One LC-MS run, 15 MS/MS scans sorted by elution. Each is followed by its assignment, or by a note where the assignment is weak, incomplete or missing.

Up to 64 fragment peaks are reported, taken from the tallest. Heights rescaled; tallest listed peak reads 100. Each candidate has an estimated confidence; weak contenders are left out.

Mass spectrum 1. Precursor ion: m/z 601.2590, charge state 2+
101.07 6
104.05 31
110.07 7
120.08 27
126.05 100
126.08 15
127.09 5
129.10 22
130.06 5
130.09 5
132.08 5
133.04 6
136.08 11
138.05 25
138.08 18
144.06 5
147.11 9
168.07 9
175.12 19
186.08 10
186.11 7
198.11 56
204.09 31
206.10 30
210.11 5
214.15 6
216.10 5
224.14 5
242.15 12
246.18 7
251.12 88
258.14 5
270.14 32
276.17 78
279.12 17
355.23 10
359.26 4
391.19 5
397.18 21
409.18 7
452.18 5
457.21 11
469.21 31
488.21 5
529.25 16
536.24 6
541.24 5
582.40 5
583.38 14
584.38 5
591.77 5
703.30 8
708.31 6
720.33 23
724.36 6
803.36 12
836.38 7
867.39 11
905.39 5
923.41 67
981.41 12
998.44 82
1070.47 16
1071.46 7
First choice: MFSQN[HexNAc]DTR [0.85] or something unlisted [0.15]
Mods: an N-acetylhexosamine on N5
Calculated monoisotopic mass: 1200.5081 Da
Intensity explained: 32%
Bonds covered: 6 of 7
Marked peaks: 101.07 [immonium Q]; 104.05 [immonium M]; 120.08 [immonium F]; 175.12 [y1]; 251.12 [a2]; 276.17 [y2]; 279.12 [b2]; 391.19 [y3]; 708.31 [y4]; 905.39 [y6-H2O]; 923.41 [y6]; 1070.47 [y7]

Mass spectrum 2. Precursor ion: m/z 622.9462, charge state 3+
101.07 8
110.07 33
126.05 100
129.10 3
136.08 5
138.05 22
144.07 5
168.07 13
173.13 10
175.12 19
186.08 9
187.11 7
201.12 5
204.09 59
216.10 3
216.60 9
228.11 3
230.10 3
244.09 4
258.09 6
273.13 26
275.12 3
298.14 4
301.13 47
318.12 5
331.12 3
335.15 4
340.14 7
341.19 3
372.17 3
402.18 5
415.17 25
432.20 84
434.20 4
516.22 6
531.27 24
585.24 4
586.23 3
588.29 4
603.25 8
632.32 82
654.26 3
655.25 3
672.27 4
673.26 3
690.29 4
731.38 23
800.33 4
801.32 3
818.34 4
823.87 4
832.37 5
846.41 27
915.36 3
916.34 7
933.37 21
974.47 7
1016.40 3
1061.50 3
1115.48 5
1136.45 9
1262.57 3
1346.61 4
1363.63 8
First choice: HYTNSS[HexNAc]QDVTVPC[Carbamidomethyl]R [0.40] or something unlisted [0.60]
Marked peaks: 101.07 [immonium Q]; 110.07 [immonium H]; 136.08 [immonium Y]; 173.13 [int(VT-CO)]; 175.12 [y1]; 201.12 [int(VT)]; 216.10 [int(TN)]; 216.60 [y3++]; 230.10 [int(PC[Carbamidomethyl]-CO)]; 244.09 [int(QD)]; 258.09 [int(PC[Carbamidomethyl])]; 273.13 [a2]; 301.13 [b2]; 318.12 [y2-NH3]; 335.15 [y2]; 402.18 [b3]; 415.17 [y3-NH3]; 432.20 [y3]; 516.22 [b4]; 531.27 [y4]; 585.24 [b5-H2O]; 603.25 [b5]; 632.32 [y5]; 731.38 [y6]; 846.41 [y7]; 974.47 [y8]; 1136.45 [b8]

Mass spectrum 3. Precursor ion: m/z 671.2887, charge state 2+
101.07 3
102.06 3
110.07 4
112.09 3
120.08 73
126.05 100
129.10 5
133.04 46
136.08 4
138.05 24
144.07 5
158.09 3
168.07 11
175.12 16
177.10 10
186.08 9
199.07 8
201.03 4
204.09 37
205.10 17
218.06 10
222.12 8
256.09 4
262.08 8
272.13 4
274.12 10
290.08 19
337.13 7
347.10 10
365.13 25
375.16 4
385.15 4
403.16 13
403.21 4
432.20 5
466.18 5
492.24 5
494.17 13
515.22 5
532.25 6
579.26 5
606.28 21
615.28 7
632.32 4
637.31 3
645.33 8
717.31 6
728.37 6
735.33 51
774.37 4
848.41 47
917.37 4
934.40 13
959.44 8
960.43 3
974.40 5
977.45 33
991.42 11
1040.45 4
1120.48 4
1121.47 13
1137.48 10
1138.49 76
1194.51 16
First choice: FGC[Carbamidomethyl]EIENN[HexNAc]R [0.65] or FGC[Carbamidomethyl]EIEN[HexNAc]NR [0.25]
Marked peaks for the first candidate: 102.06 [immonium E]; 112.09 [immonium R-NH3]; 120.08 [immonium F]; 133.04 [immonium C(cam)]; 158.09 [y1-NH3]; 175.12 [y1]; 177.10 [a2]; 205.10 [b2]; 218.06 [int(GC[Carbamidomethyl])]; 262.08 [int(C[Carbamidomethyl]E-CO)]; 290.08 [int(C[Carbamidomethyl]E)]; 337.13 [a3]; 347.10 [int(GC[Carbamidomethyl]E)]; 365.13 [b3]; 466.18 [a4]; 492.24 [y2]; 494.17 [b4]; 606.28 [y3]; 717.31 [y4-H2O]; 735.33 [y4]; 848.41 [y5]; 959.44 [y6-H2O]; 960.43 [y6-NH3]; 977.45 [y6]; 1137.48 [y7]; 1194.51 [y8]

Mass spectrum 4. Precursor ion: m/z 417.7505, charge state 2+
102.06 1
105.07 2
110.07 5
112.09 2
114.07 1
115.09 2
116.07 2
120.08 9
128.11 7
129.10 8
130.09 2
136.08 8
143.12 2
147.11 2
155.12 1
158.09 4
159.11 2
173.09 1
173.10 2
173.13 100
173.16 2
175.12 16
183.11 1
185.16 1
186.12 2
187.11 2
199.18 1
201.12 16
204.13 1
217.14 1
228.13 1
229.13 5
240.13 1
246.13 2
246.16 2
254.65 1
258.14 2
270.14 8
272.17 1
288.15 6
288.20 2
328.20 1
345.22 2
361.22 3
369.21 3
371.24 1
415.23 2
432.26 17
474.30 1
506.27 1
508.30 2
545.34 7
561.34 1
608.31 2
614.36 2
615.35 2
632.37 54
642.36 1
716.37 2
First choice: LNVHVPR [0.70] or something unlisted [0.30]
Marked peaks: 110.07 [immonium H]; 112.09 [immonium R-NH3]; 158.09 [y1-NH3]; 175.12 [y1]; 228.13 [b2]; 254.65 [y4++]; 272.17 [y2]; 371.24 [y3]; 508.30 [y4]

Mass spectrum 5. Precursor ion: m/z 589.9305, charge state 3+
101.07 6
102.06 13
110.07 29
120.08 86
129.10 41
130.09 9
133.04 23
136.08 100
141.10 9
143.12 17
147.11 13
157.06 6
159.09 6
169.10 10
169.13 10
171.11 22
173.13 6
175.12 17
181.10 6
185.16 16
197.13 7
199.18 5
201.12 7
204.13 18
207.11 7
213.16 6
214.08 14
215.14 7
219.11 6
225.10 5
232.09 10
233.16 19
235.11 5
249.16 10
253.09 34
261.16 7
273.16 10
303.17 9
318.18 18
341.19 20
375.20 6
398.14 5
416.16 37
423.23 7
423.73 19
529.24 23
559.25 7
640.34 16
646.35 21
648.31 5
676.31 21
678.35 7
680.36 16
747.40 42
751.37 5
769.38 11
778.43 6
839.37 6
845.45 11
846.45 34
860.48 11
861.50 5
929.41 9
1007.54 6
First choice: DHYIFYC[Carbamidomethyl]EGELHGK [0.99]
Mods: carbamidomethylation on C7
Calculated monoisotopic mass: 1766.7723 Da
Intensity explained: 55%
Bonds covered: 10 of 13
Marked peaks: 102.06 [immonium E]; 110.07 [immonium H]; 120.08 [immonium F]; 129.10 [y1-H2O]; 130.09 [y1-NH3]; 133.04 [immonium C(cam)]; 136.08 [immonium Y]; 147.11 [y1]; 204.13 [y2]; 225.10 [a2]; 233.16 [int(IF-CO)]; 253.09 [b2]; 261.16 [int(IF)]; 341.19 [y3]; 398.14 [b3-H2O]; 416.16 [b3]; 529.24 [b4]; 640.34 [y6]; 648.31 [a5]; 676.31 [b5]; 751.37 [y7-H2O]; 769.38 [y7]; 839.37 [b6]; 929.41 [y8]

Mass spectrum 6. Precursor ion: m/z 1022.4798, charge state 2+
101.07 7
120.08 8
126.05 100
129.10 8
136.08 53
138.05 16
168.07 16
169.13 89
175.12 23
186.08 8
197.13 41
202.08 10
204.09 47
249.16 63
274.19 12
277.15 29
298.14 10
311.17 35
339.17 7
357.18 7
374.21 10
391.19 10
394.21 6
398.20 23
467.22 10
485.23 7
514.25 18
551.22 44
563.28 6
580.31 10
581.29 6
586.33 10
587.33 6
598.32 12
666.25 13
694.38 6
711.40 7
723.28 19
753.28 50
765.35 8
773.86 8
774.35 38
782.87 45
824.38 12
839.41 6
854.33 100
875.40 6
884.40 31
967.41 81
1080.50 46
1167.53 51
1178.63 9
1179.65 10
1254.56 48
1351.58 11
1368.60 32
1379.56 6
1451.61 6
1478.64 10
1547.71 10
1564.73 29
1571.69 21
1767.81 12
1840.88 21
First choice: YLPVN[HexNAc]SSLLTSDC[Carbamidomethyl]SER [0.80] or something unlisted [0.20]
Marked peaks: 136.08 [immonium Y]; 169.13 [int(PV-CO)]; 175.12 [y1]; 197.13 [int(PV)]; 249.16 [a2]; 277.15 [b2]; 374.21 [b3]; 391.19 [y3]; 514.25 [int(PVN[HexNAc])]; 551.22 [y4]; 666.25 [y5]; 753.28 [y6]; 854.33 [y7]; 875.40 [y14-H2O++]; 884.40 [y14++]; 967.41 [y8]; 1080.50 [y9]; 1167.53 [y10]; 1254.56 [y11]; 1571.69 [y12]; 1767.81 [y14]

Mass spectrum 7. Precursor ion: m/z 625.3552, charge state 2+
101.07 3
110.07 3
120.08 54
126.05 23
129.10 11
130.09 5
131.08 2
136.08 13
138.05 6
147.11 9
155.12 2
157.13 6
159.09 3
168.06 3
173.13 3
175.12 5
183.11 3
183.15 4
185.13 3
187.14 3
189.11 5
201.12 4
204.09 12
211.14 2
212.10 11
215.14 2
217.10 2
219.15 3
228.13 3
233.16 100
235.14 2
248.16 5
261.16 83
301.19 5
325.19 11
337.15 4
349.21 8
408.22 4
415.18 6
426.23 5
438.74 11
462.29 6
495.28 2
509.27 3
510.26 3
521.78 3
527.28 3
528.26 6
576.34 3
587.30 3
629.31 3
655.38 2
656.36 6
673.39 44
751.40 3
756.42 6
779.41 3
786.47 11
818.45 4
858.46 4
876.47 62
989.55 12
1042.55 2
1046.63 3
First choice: LFIPN[HexNAc]ITTK [0.85] or something unlisted [0.15]
Mods: an N-acetylhexosamine on N5
Calculated monoisotopic mass: 1248.6966 Da
Intensity explained: 62%
Bonds covered: 7 of 8
Marked peaks: 120.08 [immonium F]; 129.10 [y1-H2O]; 130.09 [y1-NH3]; 147.11 [y1]; 183.15 [int(IP-CO)]; 187.14 [int(IT-CO)]; 211.14 [int(IP)]; 215.14 [int(IT)]; 233.16 [a2]; 248.16 [y2]; 261.16 [b2]; 349.21 [y3]; 415.18 [int(PN[HexNAc])]; 438.74 [y6++]; 462.29 [y4]; 495.28 [y7++]; 528.26 [int(IPN[HexNAc])]; 629.31 [int(PN[HexNAc]IT)]; 779.41 [y5]; 858.46 [y6-H2O]; 876.47 [y6]; 989.55 [y7]

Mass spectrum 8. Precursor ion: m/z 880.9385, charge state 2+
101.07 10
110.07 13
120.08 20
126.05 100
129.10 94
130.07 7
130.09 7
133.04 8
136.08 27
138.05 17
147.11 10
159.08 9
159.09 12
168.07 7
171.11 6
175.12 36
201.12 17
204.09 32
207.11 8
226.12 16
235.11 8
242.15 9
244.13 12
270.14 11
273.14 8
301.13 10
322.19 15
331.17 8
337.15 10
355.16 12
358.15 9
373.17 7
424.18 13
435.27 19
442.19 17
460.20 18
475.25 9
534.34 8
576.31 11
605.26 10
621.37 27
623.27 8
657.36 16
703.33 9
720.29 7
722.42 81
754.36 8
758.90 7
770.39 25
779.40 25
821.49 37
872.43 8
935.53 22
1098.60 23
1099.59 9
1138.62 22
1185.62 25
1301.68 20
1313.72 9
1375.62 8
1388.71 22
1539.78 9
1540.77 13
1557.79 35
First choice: EDKSYN[HexNAc]VTSVLFR [0.90]
Mods: an N-acetylhexosamine on N6
Calculated monoisotopic mass: 1759.8628 Da
Intensity explained: 36%
Bonds covered: 11 of 12
Marked peaks: 120.08 [immonium F]; 136.08 [immonium Y]; 175.12 [y1]; 322.19 [y2]; 355.16 [b3-H2O]; 373.17 [b3]; 435.27 [y3]; 442.19 [b4-H2O]; 460.20 [b4]; 534.34 [y4]; 605.26 [b5-H2O]; 621.37 [y5]; 623.27 [b5]; 722.42 [y6]; 758.90 [y11++]; 821.49 [y7]; 872.43 [p-NH3++]; 1138.62 [y8]; 1301.68 [y9]; 1388.71 [y10]

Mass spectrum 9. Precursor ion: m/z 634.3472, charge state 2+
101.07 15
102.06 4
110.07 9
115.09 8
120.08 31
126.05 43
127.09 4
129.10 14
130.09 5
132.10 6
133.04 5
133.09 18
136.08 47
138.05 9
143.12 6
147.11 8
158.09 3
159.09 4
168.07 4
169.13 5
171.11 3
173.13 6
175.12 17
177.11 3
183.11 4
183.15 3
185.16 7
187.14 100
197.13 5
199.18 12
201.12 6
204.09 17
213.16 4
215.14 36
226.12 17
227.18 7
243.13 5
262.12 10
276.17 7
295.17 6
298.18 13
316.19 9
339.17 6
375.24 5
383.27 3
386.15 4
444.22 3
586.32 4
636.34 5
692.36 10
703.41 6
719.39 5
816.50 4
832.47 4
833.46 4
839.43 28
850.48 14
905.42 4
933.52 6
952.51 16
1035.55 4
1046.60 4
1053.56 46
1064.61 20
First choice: TLTLFN[HexNAc]VTR [0.90]
Mods: an N-acetylhexosamine on N6
Calculated monoisotopic mass: 1266.6820 Da
Intensity explained: 46%
Bonds covered: 7 of 8
Marked peaks: 120.08 [immonium F]; 158.09 [y1-NH3]; 173.13 [int(VT-CO)]; 175.12 [y1]; 183.11 [int(VT-H2O)]; 187.14 [a2]; 197.13 [b2-H2O]; 201.12 [int(VT)]; 215.14 [b2]; 276.17 [y2]; 298.18 [b3-H2O]; 316.19 [b3]; 375.24 [y3]; 692.36 [y4]; 839.43 [y5]; 952.51 [y6]; 1035.55 [y7-H2O]; 1053.56 [y7]

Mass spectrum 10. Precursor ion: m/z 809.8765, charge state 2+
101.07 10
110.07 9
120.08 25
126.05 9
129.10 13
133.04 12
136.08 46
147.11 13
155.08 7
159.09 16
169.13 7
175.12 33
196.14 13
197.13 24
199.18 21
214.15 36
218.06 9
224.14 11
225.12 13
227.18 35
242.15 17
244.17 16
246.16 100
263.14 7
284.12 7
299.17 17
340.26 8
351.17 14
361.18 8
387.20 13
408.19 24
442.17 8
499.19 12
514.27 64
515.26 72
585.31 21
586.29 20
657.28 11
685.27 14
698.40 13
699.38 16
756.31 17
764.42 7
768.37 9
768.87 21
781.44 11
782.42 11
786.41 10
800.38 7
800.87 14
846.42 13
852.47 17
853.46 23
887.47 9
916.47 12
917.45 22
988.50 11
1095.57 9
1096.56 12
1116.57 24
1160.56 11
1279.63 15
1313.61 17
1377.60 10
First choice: QLGC[Carbamidomethyl]GWAM[Oxidation]LAPGN[Deamidated]AR [0.99]
Mods: carbamidomethylation on C4, oxidation on M8 and deamidation on N13
Calculated monoisotopic mass: 1617.7392 Da
Intensity explained: 50%
Bonds covered: 11 of 14
Marked peaks: 101.07 [a1]; 133.04 [immonium C(cam)]; 155.08 [int(PG)]; 159.09 [immonium W]; 175.12 [y1]; 214.15 [a2]; 218.06 [int(GC[Carbamidomethyl])]; 224.14 [b2-H2O]; 225.12 [b2-NH3]; 242.15 [b2]; 246.16 [y2]; 299.17 [b3]; 361.18 [y3]; 442.17 [b4-NH3]; 499.19 [b5-NH3]; 515.26 [y5]; 586.29 [y6]; 685.27 [b6-NH3]; 699.38 [y7]; 756.31 [b7-NH3]; 782.42 [y8-CH4SO]; 800.87 [p-H2O++]; 846.42 [y8]; 853.46 [y9-CH4SO]; 917.45 [y9]; 1096.56 [y11-CH4SO]; 1160.56 [y11]; 1313.61 [y13-CH4SO]; 1377.60 [y13]

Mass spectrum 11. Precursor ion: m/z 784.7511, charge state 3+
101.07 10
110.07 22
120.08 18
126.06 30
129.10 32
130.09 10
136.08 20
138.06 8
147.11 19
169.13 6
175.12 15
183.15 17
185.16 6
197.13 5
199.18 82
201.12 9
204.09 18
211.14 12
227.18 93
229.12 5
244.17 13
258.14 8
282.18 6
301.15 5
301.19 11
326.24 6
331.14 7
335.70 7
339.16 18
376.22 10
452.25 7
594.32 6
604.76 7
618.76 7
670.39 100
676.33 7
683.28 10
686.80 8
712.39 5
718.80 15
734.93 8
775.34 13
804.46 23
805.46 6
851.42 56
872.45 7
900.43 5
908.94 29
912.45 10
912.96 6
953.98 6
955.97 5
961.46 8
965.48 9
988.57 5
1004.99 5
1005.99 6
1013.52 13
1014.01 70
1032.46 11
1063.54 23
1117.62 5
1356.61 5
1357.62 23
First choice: VPEARPNSM[Oxidation]VVEHPEFLKAGK at M+1 [0.35] or something unlisted [0.65]
Marked peaks: 110.07 [immonium H]; 120.08 [immonium F]; 129.10 [y1-H2O]; 130.09 [y1-NH3]; 147.11 [y1]; 169.13 [a2]; 197.13 [b2]; 258.14 [y3-NH3]; 851.42 [b8]; 1013.52 [y18++]

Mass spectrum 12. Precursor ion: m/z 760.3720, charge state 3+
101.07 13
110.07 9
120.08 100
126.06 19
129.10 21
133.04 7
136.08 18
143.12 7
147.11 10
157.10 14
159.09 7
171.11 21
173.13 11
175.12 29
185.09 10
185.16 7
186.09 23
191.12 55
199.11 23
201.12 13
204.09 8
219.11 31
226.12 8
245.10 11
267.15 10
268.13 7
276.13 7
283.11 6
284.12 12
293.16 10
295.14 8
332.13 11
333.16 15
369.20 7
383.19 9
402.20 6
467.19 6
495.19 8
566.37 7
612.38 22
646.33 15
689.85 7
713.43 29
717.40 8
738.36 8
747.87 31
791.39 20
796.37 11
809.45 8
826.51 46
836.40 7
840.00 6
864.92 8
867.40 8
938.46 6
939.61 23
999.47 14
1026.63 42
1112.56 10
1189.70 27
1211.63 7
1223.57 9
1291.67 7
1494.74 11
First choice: AFGQFFSPGEVIYN[HexNAc]KTDR [0.75] or AFGQFFSPGEVIYNKT[HexNAc]DR [0.10]
Marked peaks for the first candidate: 101.07 [immonium Q]; 120.08 [immonium F]; 136.08 [immonium Y]; 175.12 [y1]; 191.12 [a2]; 219.11 [b2]; 276.13 [b3]; 284.12 [int(PGE)]; 333.16 [int(FGQ)]; 383.19 [int(PGEV)]; 747.87 [y11++]; 791.39 [y12++]; 836.40 [y5]; 864.92 [y13++]; 938.46 [y14++]; 999.47 [y6]; 1112.56 [y7]; 1211.63 [y8]; 1494.74 [y11]

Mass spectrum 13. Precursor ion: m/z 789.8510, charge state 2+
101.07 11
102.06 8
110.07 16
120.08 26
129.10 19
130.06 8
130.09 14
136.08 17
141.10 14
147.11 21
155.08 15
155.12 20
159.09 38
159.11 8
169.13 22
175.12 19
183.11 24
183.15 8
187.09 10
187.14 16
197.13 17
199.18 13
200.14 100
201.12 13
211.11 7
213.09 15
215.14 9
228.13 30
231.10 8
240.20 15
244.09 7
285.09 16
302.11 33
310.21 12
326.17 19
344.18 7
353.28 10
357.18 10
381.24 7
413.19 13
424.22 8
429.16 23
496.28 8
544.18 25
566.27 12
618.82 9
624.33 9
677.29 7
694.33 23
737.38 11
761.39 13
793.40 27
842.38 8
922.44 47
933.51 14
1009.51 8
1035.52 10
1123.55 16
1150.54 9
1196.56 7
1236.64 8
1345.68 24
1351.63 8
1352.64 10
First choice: C[Pyro-carbamidomethyl]VWDIEVQNNYR [0.70] or something unlisted [0.30]
Marked peaks: 101.07 [immonium Q]; 102.06 [immonium E]; 136.08 [immonium Y]; 159.09 [immonium W]; 175.12 [y1]; 357.18 [int(EVQ)]; 429.16 [b3]; 544.18 [b4]; 566.27 [y4]; 677.29 [y5-NH3]; 694.33 [y5]; 793.40 [y6]; 922.44 [y7]; 1035.52 [y8]; 1150.54 [y9]

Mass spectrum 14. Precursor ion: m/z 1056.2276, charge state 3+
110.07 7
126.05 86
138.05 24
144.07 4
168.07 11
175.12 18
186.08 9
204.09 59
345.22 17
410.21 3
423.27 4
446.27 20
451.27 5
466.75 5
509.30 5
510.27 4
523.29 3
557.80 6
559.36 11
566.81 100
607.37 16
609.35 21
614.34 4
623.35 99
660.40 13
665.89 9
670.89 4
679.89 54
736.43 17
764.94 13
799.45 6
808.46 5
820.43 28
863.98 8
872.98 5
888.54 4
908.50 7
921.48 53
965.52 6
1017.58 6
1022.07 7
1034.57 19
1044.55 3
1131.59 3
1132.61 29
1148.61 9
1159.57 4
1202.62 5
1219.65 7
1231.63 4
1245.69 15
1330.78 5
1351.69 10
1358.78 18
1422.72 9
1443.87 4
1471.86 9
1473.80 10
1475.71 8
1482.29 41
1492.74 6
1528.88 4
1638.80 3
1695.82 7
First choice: LSLHRPALEDLLLGSEAN[HexNAc]LTC[Carbamidomethyl]TLTGLR [0.90]
Mods: an N-acetylhexosamine on N18 and carbamidomethylation on C21
Calculated monoisotopic mass: 3165.6704 Da
Intensity explained: 65%
Bonds covered: 20 of 26
Marked peaks: 110.07 [immonium H]; 175.12 [y1]; 345.22 [y3]; 423.27 [a4]; 446.27 [y4]; 451.27 [b4]; 509.30 [b9++]; 557.80 [b10-H2O++]; 559.36 [y5]; 566.81 [b10++]; 607.37 [b5]; 614.34 [b11-H2O++]; 623.35 [b11++]; 660.40 [y6]; 670.89 [b12-H2O++]; 679.89 [b12++]; 736.43 [b13++]; 764.94 [b14++]; 799.45 [b15-H2O++]; 808.46 [b15++]; 820.43 [y7]; 863.98 [b16-H2O++]; 872.98 [b16++]; 888.54 [b8]; 908.50 [b17++]; 921.48 [y8]; 1017.58 [b9]; 1034.57 [y9]; 1132.61 [b10]; 1245.69 [b11]; 1330.78 [a12]; 1351.69 [y10]; 1358.78 [b12]; 1422.72 [y11]; 1443.87 [a13]; 1471.86 [b13]; 1528.88 [b14]; 1638.80 [y13]; 1695.82 [y14]

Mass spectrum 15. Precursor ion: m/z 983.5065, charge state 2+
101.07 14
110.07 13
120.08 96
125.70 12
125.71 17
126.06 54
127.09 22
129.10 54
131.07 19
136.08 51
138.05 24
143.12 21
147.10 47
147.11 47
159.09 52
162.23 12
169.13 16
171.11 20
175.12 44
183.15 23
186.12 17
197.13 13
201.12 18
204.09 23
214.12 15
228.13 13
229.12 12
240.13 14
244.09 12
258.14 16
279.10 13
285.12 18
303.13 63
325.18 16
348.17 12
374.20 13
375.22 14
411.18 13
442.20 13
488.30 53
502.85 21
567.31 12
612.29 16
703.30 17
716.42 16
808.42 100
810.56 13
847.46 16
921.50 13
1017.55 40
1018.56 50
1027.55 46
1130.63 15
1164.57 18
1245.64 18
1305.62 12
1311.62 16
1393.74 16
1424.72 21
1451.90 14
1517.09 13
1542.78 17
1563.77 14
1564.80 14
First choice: TSNVGNFDIGLMEVLVEK at M+1 [0.80] or TSNVGN[Deamidated]FDIGLMEVLVEK [0.05]
Marked peaks for the first candidate: 120.08 [immonium F]; 129.10 [y1-H2O]; 147.11 [y1]; 258.14 [y2-H2O]; 285.12 [b3-H2O]; 303.13 [b3]; 375.22 [y3]; 488.30 [y4]; 703.30 [b7-NH3]; 716.42 [y6]; 847.46 [y7]; 1017.55 [y9]; 1018.56 [y9 isotope]; 1130.63 [y10]

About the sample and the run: The study covers Mycobacterium tuberculosis and Homo sapiens. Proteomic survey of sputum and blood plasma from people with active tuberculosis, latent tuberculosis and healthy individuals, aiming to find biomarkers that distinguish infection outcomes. Sample details: extract: FASP tryptic digest. Enzyme used for proteolysis: trypsin. Fragmentation by HCD; spectra measured on Q Exactive.